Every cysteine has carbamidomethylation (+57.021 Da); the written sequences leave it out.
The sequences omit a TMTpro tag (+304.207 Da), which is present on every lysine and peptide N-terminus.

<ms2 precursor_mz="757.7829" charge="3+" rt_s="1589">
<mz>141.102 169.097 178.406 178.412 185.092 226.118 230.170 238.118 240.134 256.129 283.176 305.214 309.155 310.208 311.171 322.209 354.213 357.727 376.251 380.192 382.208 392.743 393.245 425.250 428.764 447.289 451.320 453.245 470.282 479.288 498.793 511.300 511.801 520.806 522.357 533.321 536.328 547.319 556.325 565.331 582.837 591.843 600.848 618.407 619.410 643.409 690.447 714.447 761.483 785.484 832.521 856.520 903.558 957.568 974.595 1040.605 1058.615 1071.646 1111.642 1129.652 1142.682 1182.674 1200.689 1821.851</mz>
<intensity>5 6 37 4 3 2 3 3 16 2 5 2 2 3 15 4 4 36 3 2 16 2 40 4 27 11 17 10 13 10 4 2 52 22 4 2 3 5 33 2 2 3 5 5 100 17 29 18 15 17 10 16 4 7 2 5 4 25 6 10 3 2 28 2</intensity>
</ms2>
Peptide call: AAPVAAATTAAPAAAAAPAK
Certainty: near certain
Calculated mass: 2270.3244 Da
Precursor error: +1.1 ppm
Matched intensity: 57%
Bond coverage: 18 of 19
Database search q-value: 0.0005
Protein: Large ribosomal subunit protein uL10 (RPLP0, P05388)
Species: Homo sapiens
Measured neutral mass: 2270.327 Da
Termini: one end was not made by the enzyme
Matched peaks: int. AP-CO = 141.102; int. AP = 169.097; int. AAP = 240.134; intact tag = 305.214; y3(2+) = 310.208; int. AAPA = 311.171; b1 = 376.251; int. PAAAA = 382.208; b2 = 447.289; y1 = 451.320; int. PAAAAA = 453.245; y8-NH3(2+) = 479.288; y2 = 522.357; y9(2+) = 536.328; y3 = 619.410; b4 = 643.409; y4 = 690.447; b5 = 714.447; y5 = 761.483; b6 = 785.484; y6 = 832.521; b7 = 856.520; y7 = 903.558; b8 = 957.568; y8 = 974.595; b9-H2O = 1040.605; b9 = 1058.615; y9 = 1071.646; b10-H2O = 1111.642; b10 = 1129.652; y10 = 1142.682; b11-H2O = 1182.674; b11 = 1200.689

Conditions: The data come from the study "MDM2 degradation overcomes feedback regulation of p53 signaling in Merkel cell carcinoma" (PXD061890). The biological material was derived from Homo sapiens. The study tests whether degrading MDM2 (KTX-049, KT-253) activates p53 more potently than inhibiting it (DS-3032) in Merkel cell carcinoma. In this dataset, virus-positive MCC cell lines MKL-1 and WaGa were treated in triplicate with DMSO, KTX-049 or DS-3032 for 1 or 24 h. Their proteomes were profiled by TMT multiplexing, with each run being one fraction of a cell-line plex. Peptides were generated by digestion with trypsin. The mass spectrometer used was Orbitrap Fusion Lumos, with HCD as the fragmentation method.